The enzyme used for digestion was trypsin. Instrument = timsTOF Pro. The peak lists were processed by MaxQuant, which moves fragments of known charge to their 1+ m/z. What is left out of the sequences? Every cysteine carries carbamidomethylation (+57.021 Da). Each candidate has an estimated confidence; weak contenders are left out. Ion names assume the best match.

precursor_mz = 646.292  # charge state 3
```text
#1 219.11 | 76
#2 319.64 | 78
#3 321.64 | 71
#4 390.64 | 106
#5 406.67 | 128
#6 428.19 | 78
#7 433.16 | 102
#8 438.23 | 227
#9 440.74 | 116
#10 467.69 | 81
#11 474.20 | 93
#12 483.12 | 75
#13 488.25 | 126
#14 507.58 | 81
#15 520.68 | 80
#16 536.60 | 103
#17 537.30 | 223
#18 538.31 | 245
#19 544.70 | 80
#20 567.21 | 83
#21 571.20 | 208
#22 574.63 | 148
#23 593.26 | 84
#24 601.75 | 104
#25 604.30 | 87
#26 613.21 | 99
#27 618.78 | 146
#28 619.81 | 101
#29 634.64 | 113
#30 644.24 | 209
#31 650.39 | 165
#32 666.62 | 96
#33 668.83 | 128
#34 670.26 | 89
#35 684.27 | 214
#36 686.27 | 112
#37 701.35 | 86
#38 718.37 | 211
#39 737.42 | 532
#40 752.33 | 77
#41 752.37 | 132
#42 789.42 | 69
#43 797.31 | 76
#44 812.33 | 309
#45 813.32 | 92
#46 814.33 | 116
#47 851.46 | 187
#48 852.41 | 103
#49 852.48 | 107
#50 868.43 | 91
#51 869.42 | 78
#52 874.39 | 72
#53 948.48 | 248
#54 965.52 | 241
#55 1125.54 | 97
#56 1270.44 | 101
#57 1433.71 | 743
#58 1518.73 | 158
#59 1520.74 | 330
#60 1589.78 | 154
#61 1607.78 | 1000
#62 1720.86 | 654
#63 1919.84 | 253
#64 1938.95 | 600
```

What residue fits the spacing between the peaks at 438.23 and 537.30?
The distance between the peaks is 99.07, which fits the residue mass of valine (V), 99.07.

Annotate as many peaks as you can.
438.23 y4, 537.30 y5 +V, 650.39 y6 +L, 737.42 y7 +S, 851.46 y8 +N, 965.52 y9 +N, 1125.54 y10 +C, 571.20 b5, 684.27 b6 +L, 812.33 b7 +Q, 406.67 b7^2+, 644.24 b11^2+, 948.48 y9-17, 618.78 y11-17^2+, 874.39 y15-17^2+, 1270.44 b11-17

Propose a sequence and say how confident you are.
DGTHCLQCNNSLVYGAK [99%]

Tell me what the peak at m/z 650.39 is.
m/z 650.39 is y6: the last 6 residues (LVYGAK), charge 1+.

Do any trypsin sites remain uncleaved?
None present.

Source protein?
Zona pellucida-binding protein 1 (Zpbp, Q62522), residues 331 to 347.